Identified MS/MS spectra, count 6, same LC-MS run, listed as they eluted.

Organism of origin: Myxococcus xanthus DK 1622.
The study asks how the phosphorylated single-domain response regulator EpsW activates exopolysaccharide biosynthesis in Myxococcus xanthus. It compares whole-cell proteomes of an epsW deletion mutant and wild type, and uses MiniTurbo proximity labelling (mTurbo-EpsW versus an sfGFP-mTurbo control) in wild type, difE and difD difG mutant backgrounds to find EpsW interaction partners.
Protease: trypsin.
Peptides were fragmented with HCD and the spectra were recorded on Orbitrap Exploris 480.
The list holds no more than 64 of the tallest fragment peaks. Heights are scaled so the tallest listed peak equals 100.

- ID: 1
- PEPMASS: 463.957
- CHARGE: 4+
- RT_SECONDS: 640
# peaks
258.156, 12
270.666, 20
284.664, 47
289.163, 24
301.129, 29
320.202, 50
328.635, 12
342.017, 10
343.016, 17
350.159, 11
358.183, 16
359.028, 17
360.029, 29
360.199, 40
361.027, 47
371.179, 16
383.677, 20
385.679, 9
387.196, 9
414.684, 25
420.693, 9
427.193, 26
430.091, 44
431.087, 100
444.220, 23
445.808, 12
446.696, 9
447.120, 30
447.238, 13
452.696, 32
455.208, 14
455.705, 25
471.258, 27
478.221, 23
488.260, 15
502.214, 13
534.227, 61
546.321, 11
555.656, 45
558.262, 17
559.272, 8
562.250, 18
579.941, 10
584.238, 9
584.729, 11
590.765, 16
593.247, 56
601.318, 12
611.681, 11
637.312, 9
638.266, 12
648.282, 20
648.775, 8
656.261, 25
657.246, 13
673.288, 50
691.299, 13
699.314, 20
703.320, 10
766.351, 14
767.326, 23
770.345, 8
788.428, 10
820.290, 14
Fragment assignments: y6 = 767.326, y7^2 +H = 452.696, y8^2 +Y = 534.227, y9^2 +L = 590.765, y10^2 +D = 648.282, b2 +TR = 258.156, b3 +E = 387.196, b4 +G = 444.220, b5 +N = 558.262, b6 +D = 673.288, y7-CH4SO^2 = 420.693, b4-NH3 = 427.193, b6-NH3 = 656.261, b6-NH3^2 = 328.635
Candidate: TREGNDLYHEM[Oxidation]QDTK
Chance of being right: 0.99
Close rivals: none
Mods: oxidation on M11
Cleavages seen: 8 of 14
Source protein: ATP synthase subunit beta (atpD, Q1CX36)
Neutral mass: 1851.799 Da
Stretches of unproven order: T1-R2, E10-K15

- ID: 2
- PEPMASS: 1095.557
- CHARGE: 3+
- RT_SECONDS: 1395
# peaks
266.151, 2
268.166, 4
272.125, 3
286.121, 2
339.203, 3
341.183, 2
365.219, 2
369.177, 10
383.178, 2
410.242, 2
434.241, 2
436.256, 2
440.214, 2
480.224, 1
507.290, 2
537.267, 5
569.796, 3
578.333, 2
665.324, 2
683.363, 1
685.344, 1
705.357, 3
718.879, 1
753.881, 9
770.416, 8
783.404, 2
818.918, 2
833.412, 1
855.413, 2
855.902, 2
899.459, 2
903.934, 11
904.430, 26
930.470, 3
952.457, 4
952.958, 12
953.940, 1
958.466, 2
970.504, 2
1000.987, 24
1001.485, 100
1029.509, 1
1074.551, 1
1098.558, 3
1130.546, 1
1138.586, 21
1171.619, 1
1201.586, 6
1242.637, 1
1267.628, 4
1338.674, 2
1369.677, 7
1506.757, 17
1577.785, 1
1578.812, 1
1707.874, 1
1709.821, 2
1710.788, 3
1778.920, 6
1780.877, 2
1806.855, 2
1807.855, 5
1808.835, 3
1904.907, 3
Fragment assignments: y6^2 = 266.151, y9 +PAA = 770.416, y10 +E = 899.459, y11 +A = 970.504, y13 +PA = 1138.586, y13^2 = 569.796, y14 +E = 1267.628, y15 +A = 1338.674, y17 +PA = 1506.757, y17^2 = 753.881, y18 +A = 1577.785, b3 +EAA = 272.125, b4 +P = 369.177, b6 +PA = 537.267, b8 +PA = 705.357, b10 +PQ = 930.470, b12 +AE = 1130.546, b13 +A = 1201.586, b15 +PA = 1369.677, b19 = 1707.874, b20 +A = 1778.920, a4 = 341.183, int APV = 268.166, int APVA = 339.203, int PAPV = 365.219, int PVAAA = 410.242, int PPAPA = 434.241, int PAPVA = 436.256, int PAPVAA = 507.290
Candidate: EAAPPAPAPQAEAPAPVAAAPAAEPAAEPAAAANAGK
Chance of being right: 0.90
Close rivals: none
Mods: none
Cleavages seen: 17 of 36
Source protein: non-specific serine/threonine protein kinase (MXAN_2680, Q1D8X6)
Neutral mass: 3283.649 Da
Stretches of unproven order: E1-A3, P5-A6, P7-A8, P9-Q10, A11-E12, P14-A15, P16-A19, P21-A22, P25-A26, P29-A31, A32-K37
Probably co-isolated: GMPPPPPLDEEAPEAESAQAR (2+, m/z 1095.01): b3 = 286.121, b4 = 383.178, y9 = 958.466, y17 = 1806.855

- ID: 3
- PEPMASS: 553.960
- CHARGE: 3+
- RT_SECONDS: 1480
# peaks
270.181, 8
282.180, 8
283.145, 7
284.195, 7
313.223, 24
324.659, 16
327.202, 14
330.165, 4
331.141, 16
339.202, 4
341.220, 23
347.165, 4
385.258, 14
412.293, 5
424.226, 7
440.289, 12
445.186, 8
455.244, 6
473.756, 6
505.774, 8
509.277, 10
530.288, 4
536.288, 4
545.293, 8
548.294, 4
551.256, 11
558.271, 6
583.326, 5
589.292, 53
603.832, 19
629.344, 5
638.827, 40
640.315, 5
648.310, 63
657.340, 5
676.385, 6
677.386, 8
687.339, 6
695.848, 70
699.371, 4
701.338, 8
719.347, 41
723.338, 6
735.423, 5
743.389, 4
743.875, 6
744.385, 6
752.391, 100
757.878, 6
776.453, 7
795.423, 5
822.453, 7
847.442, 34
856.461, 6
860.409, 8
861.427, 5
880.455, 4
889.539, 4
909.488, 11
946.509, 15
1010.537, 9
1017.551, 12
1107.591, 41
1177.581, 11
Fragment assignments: y3 +GDR = 347.165, y5 +GF = 551.256, y6 +P = 648.310, y6^2 = 324.659, y7 +A = 719.347, y8 +K = 847.442, y8^2 = 424.226, y9 +V = 946.509, y9^2 = 473.756, y10 +A = 1017.551, y10^2 = 509.277, y11 +C[Carbamidomethyl] = 1177.581, y11^2 = 589.292, y12^2 +V = 638.827, y13^2 +N = 695.848, y14^2 +L = 752.391, b3 +GVL = 270.181, y7-H2O = 701.338, y13-NH3^2 = 687.339, y14-NH3^2 = 743.875, b8-H2O = 795.423, int VLN = 327.202, int VC[Carbamidomethyl]A = 331.141, int NVC[Carbamidomethyl]A = 445.186
Candidate: GVLNVC[Carbamidomethyl]AVKAPGFGDR
Chance of being right: 0.99
Close rivals: none
Mods: carbamidomethylation on C6
Cleavages seen: 11 of 15
Neutral mass: 1658.858 Da
Stretches of unproven order: G1-V2, G12-F13, G14-R16
Probably co-isolated: IGGILVPTSSGGHVPLR (3+, m/z 553.99): b4 = 341.220, y3 = 385.258, y7 = 735.423, y8 = 822.453, y9 = 909.488, y10 = 1010.537, y11 = 1107.591

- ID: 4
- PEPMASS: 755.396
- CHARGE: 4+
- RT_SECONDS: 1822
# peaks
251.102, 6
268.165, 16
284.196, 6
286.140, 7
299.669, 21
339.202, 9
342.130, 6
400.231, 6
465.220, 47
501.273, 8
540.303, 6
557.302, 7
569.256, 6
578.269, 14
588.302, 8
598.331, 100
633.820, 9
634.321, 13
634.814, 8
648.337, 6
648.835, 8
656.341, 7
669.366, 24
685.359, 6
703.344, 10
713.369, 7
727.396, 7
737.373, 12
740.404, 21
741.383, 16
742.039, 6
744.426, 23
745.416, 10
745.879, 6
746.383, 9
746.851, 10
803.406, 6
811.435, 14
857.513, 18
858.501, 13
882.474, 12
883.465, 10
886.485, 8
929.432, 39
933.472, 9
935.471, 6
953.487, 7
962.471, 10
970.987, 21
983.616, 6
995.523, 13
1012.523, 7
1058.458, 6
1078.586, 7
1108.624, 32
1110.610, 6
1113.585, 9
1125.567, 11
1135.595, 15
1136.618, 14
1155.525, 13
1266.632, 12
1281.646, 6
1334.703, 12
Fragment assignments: y5 = 501.273, y6 +P = 598.331, y6^2 = 299.669, y7 +A = 669.366, y8 +A = 740.404, y9 +A = 811.435, y10 +A = 882.474, y12 +PV = 1078.586, b19^2 = 935.471, b20^2 +A = 970.987, b14-H2O^2 = 634.814, b16-NH3^2 = 741.383, b20-NH3^2 = 962.471, int APV = 268.165, int APVA = 339.202
Candidate: GAVSSFGISGTNAHVILEEAPVAAAAPAAPSR
Chance of being right: 0.90
Close rivals: none
Mods: none
Cleavages seen: 8 of 31
Source protein: Polyketide synthase type I (MXAN_4529, Q1D3S6)
Neutral mass: 3017.555 Da
Stretches of unproven order: G1-E19, P21-V22, A28-R32

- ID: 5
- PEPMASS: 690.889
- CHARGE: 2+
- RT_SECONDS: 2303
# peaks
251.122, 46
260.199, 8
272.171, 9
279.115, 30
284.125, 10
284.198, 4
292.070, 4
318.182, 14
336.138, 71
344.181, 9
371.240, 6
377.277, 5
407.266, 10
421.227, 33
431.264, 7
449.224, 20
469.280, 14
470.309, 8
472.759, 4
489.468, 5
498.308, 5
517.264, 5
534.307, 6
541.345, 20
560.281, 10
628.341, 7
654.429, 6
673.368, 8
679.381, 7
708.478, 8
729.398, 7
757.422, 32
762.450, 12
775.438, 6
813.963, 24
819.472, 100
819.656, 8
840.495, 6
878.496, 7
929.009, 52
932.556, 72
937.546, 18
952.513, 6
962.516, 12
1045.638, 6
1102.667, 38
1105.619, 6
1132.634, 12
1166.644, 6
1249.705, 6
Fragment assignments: y2 +LK = 260.199, y3 +F = 407.266, y7 = 762.450, y8 +G = 819.472, y9 +I = 932.556, y10 +L = 1045.638, y11 +G = 1102.667, b2 +MF = 279.115, b3 +G = 336.138, b4 +L = 449.224, a2 = 251.122, a4 = 421.227, int GLI = 284.198, int FGL = 318.182, int FGLI = 431.264
Candidate: MFGLIGGGQLFLK
Chance of being right: 0.99
Close rivals: none
Mods: none
Cleavages seen: 7 of 12
Source protein: TfoX domain protein (MXAN_1574, Q1DBZ7)
Neutral mass: 1379.763 Da
Stretches of unproven order: M1-F2, G7-L10, L12-K13

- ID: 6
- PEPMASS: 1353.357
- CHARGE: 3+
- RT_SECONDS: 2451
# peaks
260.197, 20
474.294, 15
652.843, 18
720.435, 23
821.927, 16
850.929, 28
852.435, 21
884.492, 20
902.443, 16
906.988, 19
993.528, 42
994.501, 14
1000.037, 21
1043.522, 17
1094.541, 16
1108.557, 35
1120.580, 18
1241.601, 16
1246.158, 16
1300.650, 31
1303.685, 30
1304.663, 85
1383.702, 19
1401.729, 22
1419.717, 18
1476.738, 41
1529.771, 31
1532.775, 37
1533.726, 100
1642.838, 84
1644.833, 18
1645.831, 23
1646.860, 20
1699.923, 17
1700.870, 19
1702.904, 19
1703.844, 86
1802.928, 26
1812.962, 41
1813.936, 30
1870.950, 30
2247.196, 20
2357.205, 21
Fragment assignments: y2 +LK = 260.197, y4 +DV = 474.294, y6 +FV = 720.435, y9 +GTD = 993.528, y12 +PVN = 1303.685, y15 +GGD = 1532.775, y16 +I = 1645.831, b12 = 1300.650, b14 +TQ = 1529.771, b15 +L = 1642.838, b15^2 = 821.927, b17 +GL = 1812.962, b17^2 = 906.988, y33-H2O^2 = 1644.833, b13-H2O = 1383.702, b22-NH3^2 = 1120.580
Candidate: SGTLTYEAVHQLTQLGLGQSTAVGIGGDPVNGTDFVDVLK
Chance of being right: 0.90
Close rivals: none
Mods: none
Cleavages seen: 11 of 39
Source protein: Succinate--CoA ligase [ADP-forming] subunit alpha (sucD, Q1D6I8)
Neutral mass: 4057.049 Da
Stretches of unproven order: S1-L12, T13-Q14, G16-L17, G18-G24, G26-D28, P29-N31, G32-D34, F35-V36, D37-V38, L39-K40